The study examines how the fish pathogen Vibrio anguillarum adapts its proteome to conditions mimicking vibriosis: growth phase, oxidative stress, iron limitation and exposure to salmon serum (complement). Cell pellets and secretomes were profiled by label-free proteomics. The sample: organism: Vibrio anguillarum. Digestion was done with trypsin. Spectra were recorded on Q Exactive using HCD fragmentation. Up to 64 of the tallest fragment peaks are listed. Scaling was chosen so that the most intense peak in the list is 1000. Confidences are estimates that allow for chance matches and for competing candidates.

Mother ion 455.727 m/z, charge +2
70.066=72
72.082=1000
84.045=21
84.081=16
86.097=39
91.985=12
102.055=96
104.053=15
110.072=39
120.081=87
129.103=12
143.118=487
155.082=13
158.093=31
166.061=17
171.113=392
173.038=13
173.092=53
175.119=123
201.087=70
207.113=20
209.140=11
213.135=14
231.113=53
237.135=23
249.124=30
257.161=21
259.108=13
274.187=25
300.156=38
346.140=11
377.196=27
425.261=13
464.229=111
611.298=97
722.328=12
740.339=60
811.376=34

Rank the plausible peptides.
VAEFSCVR (high, 99%)

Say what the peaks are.
72.082 = imm. V, 143.118 = a2, 171.113 = b2, 175.119 = y1, 464.229 = y4, 611.298 = y5, 102.055 = imm. E, 120.081 = imm. F, 201.087 = internal AE, 740.339 = y6, 173.092 = internal AE-CO, 300.156 = b3, 811.376 = y7, 158.093 = y1-NH3, 377.196 = y3, 274.187 = y2, 257.161 = y2-NH3, 84.045 = imm. E-H2O, 722.328 = y6-H2O

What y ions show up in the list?
y1, y2, y3, y4, y5, y6 and y7.

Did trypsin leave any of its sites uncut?
Missed sites: 0.

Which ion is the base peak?
m/z 72.082 corresponds to imm. V, i.e. the immonium ion of valine.

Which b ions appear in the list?
b2 and b3.